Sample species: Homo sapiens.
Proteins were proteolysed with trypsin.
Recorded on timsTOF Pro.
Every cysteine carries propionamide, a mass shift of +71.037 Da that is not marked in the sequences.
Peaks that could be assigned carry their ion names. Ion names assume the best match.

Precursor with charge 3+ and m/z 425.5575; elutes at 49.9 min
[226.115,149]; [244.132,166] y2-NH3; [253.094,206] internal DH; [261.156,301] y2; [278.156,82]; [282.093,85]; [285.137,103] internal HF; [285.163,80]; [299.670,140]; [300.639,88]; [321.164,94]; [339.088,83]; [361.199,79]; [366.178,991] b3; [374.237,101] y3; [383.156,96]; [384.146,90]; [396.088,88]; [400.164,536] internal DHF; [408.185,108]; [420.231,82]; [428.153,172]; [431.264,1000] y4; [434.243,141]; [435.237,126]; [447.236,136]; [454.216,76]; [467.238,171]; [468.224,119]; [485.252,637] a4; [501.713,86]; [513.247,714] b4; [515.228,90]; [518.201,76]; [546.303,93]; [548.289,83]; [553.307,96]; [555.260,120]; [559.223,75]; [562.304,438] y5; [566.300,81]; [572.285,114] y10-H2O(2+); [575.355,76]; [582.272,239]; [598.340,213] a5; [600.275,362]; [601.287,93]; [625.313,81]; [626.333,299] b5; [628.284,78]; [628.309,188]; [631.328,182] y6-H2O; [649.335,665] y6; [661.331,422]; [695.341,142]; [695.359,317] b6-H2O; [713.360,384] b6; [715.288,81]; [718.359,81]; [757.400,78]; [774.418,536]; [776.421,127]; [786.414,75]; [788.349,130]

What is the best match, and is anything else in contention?
LDHFLSMGINK
Estimated confidence: 0.99

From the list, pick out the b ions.
b3, b4, b5 and b6.

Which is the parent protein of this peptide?
Kinesin-like protein KIF21A (KIF21A, Q7Z4S6), residues 1041 to 1051.

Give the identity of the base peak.
m/z 431.264 is assigned as y4, that is, the last 4 residues (GINK), charge 1+.

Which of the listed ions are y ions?
y2, y3, y4, y5 and y6.